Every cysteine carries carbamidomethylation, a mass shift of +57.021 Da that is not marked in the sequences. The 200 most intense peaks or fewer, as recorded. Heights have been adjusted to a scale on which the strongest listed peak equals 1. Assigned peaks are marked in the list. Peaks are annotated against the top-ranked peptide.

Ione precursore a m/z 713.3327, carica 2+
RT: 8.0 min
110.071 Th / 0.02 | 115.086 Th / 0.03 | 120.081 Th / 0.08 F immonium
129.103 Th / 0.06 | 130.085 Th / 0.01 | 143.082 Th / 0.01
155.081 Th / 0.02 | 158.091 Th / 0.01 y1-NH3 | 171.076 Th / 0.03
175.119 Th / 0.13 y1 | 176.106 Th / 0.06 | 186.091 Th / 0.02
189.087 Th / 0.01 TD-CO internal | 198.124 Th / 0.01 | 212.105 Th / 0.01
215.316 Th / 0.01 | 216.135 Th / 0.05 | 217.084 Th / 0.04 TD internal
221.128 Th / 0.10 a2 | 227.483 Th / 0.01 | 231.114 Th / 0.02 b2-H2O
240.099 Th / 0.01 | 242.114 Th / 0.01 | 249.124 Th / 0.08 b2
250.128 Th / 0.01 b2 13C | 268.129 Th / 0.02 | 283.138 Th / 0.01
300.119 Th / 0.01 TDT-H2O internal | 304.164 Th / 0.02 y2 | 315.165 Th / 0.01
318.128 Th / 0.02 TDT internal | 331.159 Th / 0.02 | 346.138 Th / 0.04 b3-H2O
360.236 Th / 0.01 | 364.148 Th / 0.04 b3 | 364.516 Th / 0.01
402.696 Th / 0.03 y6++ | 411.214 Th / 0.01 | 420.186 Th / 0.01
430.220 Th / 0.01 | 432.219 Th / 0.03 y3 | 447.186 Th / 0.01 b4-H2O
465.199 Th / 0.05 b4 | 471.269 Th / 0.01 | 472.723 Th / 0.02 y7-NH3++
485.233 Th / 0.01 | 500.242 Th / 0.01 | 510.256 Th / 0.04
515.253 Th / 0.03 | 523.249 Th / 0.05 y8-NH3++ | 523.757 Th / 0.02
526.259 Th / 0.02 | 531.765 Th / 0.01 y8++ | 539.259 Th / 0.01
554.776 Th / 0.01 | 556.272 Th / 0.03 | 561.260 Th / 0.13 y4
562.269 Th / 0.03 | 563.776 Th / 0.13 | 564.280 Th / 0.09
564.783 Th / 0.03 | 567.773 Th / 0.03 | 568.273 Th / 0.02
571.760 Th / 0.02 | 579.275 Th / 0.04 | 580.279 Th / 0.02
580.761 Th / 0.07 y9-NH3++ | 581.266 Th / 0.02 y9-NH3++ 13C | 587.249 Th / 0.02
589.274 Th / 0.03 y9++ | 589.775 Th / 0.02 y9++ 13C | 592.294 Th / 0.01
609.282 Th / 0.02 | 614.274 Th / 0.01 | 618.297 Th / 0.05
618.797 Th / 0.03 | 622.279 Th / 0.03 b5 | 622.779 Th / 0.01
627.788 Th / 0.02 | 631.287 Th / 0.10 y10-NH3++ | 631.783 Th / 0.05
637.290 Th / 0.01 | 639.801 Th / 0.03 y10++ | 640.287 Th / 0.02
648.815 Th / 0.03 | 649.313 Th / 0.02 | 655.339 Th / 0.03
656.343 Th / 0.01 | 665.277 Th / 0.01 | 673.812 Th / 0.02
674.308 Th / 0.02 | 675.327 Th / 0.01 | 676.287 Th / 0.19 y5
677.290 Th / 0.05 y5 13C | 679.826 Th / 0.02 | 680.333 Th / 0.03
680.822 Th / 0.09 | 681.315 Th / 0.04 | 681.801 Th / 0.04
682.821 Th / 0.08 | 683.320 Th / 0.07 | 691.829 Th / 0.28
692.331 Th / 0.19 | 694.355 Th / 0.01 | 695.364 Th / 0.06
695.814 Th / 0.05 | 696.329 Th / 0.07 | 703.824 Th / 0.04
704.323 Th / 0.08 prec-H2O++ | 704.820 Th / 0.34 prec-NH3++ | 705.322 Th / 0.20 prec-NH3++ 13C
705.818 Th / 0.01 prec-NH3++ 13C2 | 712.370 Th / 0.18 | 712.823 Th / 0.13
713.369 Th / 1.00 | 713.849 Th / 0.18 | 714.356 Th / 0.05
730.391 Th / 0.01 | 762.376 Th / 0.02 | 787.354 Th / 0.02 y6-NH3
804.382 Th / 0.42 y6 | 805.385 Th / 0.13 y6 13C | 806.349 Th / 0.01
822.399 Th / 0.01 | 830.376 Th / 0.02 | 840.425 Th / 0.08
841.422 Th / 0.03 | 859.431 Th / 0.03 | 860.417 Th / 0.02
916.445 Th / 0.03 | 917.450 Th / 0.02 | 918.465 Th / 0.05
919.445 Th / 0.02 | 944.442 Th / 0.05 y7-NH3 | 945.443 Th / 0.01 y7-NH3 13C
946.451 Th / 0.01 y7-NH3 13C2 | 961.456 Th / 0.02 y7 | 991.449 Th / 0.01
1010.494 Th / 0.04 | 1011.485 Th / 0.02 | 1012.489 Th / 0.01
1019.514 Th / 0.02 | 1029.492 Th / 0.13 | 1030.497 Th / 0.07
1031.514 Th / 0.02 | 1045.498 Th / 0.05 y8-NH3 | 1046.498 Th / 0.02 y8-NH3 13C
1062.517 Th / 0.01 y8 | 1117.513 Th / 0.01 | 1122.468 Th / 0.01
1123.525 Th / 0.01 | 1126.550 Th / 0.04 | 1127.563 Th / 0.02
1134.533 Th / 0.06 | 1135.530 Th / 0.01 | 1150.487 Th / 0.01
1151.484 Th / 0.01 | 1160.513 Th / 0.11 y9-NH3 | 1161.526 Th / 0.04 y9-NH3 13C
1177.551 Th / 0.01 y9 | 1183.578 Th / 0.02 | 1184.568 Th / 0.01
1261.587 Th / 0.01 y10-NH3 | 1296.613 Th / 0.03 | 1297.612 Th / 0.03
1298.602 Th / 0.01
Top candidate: FTDTR(cit)KDEQER (confidence 90%)
Modifications: citrullination on R5
Monoisotopic mass: 1424.6532 Da
Matched intensity: 37%
Bonds covered: 10 of 10
Source protein: Elongation factor 2 (EEF2, Q3SYU2)
Residues: 56-66
Protein's organism: Bos taurus
Neutral mass: 1424.651 Da

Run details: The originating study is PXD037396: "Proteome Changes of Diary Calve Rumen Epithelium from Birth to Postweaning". The sample was obtained from Bos taurus. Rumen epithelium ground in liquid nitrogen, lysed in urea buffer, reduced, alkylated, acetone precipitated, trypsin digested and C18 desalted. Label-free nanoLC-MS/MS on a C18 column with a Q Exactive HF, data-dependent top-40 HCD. Experimental condition: strain: Holstein; material: rumen epithelium. The digestion used trypsin. The fragmentation method was HCD, and the measurements were made on Q Exactive HF.